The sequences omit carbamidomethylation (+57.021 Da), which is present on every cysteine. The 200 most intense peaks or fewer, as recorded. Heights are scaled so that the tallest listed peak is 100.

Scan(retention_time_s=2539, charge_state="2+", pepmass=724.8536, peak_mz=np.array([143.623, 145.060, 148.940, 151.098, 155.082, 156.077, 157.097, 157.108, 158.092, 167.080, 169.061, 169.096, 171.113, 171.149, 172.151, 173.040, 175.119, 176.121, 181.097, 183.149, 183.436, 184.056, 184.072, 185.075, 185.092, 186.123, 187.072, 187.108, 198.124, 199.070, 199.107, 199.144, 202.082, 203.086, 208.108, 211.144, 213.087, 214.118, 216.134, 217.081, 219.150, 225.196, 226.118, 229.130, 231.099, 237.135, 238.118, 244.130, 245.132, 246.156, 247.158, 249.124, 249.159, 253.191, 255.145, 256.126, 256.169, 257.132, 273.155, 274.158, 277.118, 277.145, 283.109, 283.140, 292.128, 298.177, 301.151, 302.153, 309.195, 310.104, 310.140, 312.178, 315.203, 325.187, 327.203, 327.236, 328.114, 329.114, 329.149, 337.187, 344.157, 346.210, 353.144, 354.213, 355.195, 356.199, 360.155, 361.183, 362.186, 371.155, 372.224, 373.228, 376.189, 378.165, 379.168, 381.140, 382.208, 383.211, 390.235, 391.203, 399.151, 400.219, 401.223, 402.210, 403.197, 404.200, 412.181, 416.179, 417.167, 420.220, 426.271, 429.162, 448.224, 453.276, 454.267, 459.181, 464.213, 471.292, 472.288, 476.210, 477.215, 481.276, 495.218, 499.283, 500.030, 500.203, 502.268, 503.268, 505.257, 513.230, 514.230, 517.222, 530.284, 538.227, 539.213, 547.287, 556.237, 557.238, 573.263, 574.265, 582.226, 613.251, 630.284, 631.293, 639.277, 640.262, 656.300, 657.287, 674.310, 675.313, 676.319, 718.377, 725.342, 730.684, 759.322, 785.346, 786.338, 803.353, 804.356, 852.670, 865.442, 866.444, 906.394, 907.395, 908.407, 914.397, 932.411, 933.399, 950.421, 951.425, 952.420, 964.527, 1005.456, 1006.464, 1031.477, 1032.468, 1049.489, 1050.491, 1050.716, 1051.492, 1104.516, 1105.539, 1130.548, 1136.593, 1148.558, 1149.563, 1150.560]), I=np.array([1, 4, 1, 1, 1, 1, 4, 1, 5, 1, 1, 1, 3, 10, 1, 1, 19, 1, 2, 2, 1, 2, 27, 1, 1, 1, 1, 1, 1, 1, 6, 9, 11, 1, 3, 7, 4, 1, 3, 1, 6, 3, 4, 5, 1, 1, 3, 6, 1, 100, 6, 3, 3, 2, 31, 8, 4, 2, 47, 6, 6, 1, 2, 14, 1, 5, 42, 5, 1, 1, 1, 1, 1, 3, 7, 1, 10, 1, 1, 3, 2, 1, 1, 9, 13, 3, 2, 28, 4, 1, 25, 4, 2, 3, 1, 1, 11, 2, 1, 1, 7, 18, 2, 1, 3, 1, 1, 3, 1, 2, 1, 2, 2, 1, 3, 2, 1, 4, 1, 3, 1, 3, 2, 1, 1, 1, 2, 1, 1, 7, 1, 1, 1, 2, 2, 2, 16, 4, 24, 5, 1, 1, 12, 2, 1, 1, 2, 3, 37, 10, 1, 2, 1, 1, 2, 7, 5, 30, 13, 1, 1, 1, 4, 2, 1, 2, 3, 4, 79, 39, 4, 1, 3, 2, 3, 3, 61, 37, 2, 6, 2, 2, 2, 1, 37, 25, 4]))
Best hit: GSGVVVFETPDDAR - 0.99
Mods: none; Chemical formula: C62H97N17O23; Calculated mass: 1447.6943 Da; Error: -1.2 ppm; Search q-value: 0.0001
Matched peaks:
246.156: y2
950.421: y8
1049.489: y9
273.155: a4
301.151: b4
951.425: y8 iso1
1148.558: y10
674.310: y6
1050.491: y9 iso1
803.353: y7
361.183: y3
184.072: b3-H2O
372.224: a5
1149.563: y10 iso1
573.263: y5
175.119: y1
400.219: b5
556.237: y5-NH3
283.140: b4-H2O
804.356: y7 iso1
382.208: b5-H2O
202.082: b3
171.149: internal-VV-CO
675.313: y6 iso1
328.114: internal-PDD
199.144: internal-VV
785.346: y7-H2O
399.151: internal-PDDA
274.158: a4 iso1
247.158: y2 iso1
244.130: internal-SGV
199.107: internal-TP
277.118: internal-FE
1051.492: y9 iso2
574.265: y5 iso1
158.092: y1-NH3
302.153: b4 iso1
229.130: y2-NH3
226.118: internal-SGV-H2O
557.238: y5-NH3 iso1
952.420: y8 iso2
373.228: a5 iso1
145.060: b2
157.097: internal-GV
1150.560: y10 iso2
933.399: y8-NH3
362.186: y3 iso1
213.087: internal-PD
471.292: a6
657.287: y6-NH3
1032.468: y9-NH3
476.210: y4
249.124: internal-FE-CO
481.276: b6-H2O
171.113: internal-TP-CO
932.411: y8-H2O
1031.477: y9-H2O
378.165: internal-FET
360.155: internal-FET-H2O
429.162: internal-TPDD
401.223: b5 iso1
656.300: y6-H2O
383.211: b5-H2O iso1
344.157: y3-NH3
459.181: y4-NH3
376.189: internal-VFE
1130.548: y10-H2O
181.097: internal-TP-H2O
676.319: y6 iso2
185.075: b3-H2O iso1
346.210: internal-VVF
185.092: internal-PD-CO
499.283: b6
477.215: y4 iso1
157.108: y1-H2O
245.132: internal-SGV iso1
329.114: internal-PDD iso1
379.168: internal-FET iso1
176.121: y1 iso1
231.099: internal-ET
203.086: b3 iso1
187.072: internal-DA
172.151: internal-VV-CO iso1

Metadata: Material from Madurella mycetomatis was analysed. Sample conditions: strain: MM55; material: mycelia; treatment: iron limitation; time: 7 days; medium: iron-deplete yeast nitrogen base with glucose and glutamine, pH 6.5; extract: SDS lysate, FASP tryptic digest. Digestion: trypsin. Mass spectrometer Q Exactive, fragmentation HCD.